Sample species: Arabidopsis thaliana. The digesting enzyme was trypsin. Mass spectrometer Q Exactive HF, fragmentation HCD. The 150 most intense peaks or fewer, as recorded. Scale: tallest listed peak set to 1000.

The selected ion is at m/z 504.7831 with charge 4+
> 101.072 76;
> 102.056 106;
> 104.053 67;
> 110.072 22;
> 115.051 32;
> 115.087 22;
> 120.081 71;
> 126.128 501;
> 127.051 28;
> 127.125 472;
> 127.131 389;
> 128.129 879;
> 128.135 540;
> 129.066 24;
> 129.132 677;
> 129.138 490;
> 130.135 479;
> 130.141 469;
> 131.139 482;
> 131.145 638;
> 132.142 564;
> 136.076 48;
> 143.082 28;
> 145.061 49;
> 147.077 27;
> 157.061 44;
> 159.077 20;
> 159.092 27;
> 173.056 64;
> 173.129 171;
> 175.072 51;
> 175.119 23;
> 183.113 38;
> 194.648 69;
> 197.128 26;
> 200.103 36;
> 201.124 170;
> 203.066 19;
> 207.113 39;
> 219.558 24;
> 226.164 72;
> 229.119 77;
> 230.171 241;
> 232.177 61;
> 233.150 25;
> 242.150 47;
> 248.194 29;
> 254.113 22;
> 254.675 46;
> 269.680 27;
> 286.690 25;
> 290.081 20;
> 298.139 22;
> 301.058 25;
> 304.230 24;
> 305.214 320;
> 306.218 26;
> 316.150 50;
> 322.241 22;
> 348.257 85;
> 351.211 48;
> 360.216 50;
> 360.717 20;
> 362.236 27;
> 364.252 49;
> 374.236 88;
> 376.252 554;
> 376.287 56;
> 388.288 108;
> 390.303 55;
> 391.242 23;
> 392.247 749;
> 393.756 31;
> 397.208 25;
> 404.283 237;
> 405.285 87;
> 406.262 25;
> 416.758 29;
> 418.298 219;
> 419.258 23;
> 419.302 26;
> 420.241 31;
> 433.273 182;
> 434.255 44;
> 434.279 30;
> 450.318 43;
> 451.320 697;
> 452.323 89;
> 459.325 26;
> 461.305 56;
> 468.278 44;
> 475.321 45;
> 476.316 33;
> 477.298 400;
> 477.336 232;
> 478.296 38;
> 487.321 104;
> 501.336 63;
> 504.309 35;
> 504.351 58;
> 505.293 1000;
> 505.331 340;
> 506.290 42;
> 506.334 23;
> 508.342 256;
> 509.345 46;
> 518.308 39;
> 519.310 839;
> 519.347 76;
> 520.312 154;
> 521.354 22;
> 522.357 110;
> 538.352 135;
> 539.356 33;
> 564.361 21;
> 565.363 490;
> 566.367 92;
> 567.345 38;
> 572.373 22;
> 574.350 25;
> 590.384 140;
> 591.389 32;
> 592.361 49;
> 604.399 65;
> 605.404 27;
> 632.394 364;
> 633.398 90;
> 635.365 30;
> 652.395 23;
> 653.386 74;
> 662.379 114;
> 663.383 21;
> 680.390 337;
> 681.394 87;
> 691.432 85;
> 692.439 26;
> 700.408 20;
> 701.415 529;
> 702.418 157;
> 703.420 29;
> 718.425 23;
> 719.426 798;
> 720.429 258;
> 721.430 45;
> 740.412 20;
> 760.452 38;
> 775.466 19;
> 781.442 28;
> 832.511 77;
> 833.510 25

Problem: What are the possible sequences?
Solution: (tmtpro)-ITAELQAASSSDSK(tmtpro)
Confidence: secure

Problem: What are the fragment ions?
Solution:
m/z 451.32: y_1+
m/z 226.16: y_1++
m/z 538.35: y_2+
m/z 269.68: y_2++
m/z 740.41: y_4+
m/z 418.30: b_1+
m/z 519.35: b_2+
m/z 590.38: b_3+
m/z 719.43: b_4+
m/z 832.51: b_5+
m/z 635.37: y_3-H2O+
m/z 501.34: b_2-H2O+
m/z 572.37: b_3-H2O+
m/z 701.42: b_4-H2O+
m/z 390.30: a_1+
m/z 691.43: a_4+
m/z 101.07: Imm-Q
m/z 102.06: Imm-E
m/z 305.21: intact tag
m/z 126.13: reporter
m/z 127.13: reporter
m/z 127.13: reporter
m/z 128.13: reporter
m/z 128.14: reporter
m/z 129.13: reporter
m/z 129.14: reporter
m/z 130.14: reporter
m/z 130.14: reporter
m/z 131.14: reporter
m/z 131.15: reporter
m/z 132.14: reporter
m/z 306.22: intact tag isotope
m/z 419.30: b_1+ isotope
m/z 452.32: y_1+ isotope
m/z 539.36: y_2+ isotope
m/z 591.39: b_3+ isotope
m/z 692.44: a_4+ isotope
m/z 702.42: b_4-H2O+ isotope
m/z 703.42: b_4-H2O+ 2nd isotope
m/z 720.43: b_4+ isotope
m/z 721.43: b_4+ 2nd isotope
m/z 833.51: b_5+ isotope

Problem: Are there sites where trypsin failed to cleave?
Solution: Missed sites: 0.

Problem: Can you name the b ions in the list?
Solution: b1, b2, b3, b4 and b5.

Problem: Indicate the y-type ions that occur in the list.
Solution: y1, y2 and y4.